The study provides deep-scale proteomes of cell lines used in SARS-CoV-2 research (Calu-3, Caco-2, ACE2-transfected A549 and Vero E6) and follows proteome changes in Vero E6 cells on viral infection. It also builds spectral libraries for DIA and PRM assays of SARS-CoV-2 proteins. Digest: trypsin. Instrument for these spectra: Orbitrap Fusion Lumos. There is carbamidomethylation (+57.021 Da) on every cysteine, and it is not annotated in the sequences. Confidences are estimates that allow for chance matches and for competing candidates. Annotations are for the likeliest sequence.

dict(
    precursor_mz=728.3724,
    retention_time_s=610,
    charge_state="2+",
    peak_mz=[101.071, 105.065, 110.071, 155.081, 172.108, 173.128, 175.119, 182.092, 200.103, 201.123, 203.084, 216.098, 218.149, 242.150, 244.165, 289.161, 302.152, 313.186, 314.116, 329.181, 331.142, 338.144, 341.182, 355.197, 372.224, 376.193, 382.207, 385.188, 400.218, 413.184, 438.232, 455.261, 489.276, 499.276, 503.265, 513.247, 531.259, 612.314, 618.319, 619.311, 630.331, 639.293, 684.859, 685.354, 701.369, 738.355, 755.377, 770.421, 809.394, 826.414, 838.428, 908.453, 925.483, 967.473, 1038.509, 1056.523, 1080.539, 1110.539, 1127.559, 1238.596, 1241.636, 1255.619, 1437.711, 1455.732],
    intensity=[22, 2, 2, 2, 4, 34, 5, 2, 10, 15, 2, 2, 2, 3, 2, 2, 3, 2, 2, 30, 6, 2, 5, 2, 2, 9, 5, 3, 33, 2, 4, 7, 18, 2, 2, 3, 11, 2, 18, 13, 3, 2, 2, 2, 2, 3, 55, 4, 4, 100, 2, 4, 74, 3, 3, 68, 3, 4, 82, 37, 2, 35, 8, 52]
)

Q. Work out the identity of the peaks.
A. 175.12 y(1), 289.16 y(2), 376.19 y(3), 489.28 y(4), 618.32 y(5), 755.38 y(6), 826.41 y(7), 925.48 y(8), 1056.52 y(9), 1127.56 y(10), 1255.62 y(11), 684.86 y(12)²⁺, 201.12 b(2), 329.18 b(3), 400.22 b(4), 531.26 b(5), 630.33 b(6), 701.37 b(7), 838.43 b(8), 967.47 b(9), 1080.54 b(10), 738.36 y(6)-NH3, 809.39 y(7)-NH3, 908.45 y(8)-NH3, 1038.51 y(9)-H2O, 1110.54 y(10)-NH3, 1238.60 y(11)-NH3, 619.31 y(11)-H2O²⁺, 382.21 b(4)-H2O, 513.25 b(5)-H2O, 612.31 b(6)-H2O, 173.13 a(2), 372.22 a(4), 503.27 a(5), 1455.73 parent, 172.11 int. QA-CO, 200.10 int. QA, 203.08 int. AM, 242.15 int. LQ, 302.15 int. AMV, 313.19 int. LQA, 331.14 int. QAM, 338.14 int. AHE, 101.07 imm Q, 110.07 imm H, 685.35 y(12)²⁺ isotope

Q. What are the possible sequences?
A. SLQAMVAHELSNR, probability 0.99

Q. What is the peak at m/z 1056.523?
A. It is y(9) at m/z 1056.523: the last 9 residues (MVAHELSNR), charge 1+.